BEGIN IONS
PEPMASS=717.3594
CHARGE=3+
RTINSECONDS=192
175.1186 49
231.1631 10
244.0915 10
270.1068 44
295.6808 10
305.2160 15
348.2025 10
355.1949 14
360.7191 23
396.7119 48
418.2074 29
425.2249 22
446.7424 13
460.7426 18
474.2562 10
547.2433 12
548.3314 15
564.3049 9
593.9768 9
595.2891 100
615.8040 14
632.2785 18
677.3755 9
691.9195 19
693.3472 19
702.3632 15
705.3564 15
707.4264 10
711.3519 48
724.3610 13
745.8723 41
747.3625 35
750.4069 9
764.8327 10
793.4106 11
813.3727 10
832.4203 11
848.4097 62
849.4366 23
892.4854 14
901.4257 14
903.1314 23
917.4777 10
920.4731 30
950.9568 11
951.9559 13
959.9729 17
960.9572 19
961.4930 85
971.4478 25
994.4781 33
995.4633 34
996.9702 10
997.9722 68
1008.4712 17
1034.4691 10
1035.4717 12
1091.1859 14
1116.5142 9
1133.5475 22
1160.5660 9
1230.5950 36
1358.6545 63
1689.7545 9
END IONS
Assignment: [TMTpro]-RESDGAPGDLTSLENER, firm
Matched intensity: 62%
Bonds covered: 13 of 16
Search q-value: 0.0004
Organism: Homo sapiens
Residues the ladder does not order: S3-D4, G8-D9, N15-E16
Fragment matches: {"175.12": "y1", "231.16": "b1++", "244.09": "int(EN)", "270.11": "int(PGD)", "295.68": "b2++", "305.22": "tag ion", "396.71": "b4++", "418.21": "y3", "425.22": "b5++", "460.74": "b6++", "547.24": "y4", "595.29": "b9++", "615.80": "y11++", "693.35": "b11-H2O++", "702.36": "b11++", "711.35": "parent-H2O+++", "745.87": "b12++", "747.36": "y6", "793.41": "b13-H2O++", "832.42": "b5-NH3", "848.41": "y7", "849.44": "b5", "892.49": "a6", "920.47": "b6", "961.49": "y8", "1116.51": "y10-NH3", "1133.55": "y10", "1230.60": "y11", "1358.65": "y13", "1689.75": "y16"}

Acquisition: This one is from Homo sapiens. Recorded for this sample: run type: fraction series; material: spinal cord tissue; extract: high-pH reversed-phase peptide fraction; fraction: 23. Proteins were cut into peptides with trypsin. How were the spectra acquired? On Orbitrap Astral, using HCD.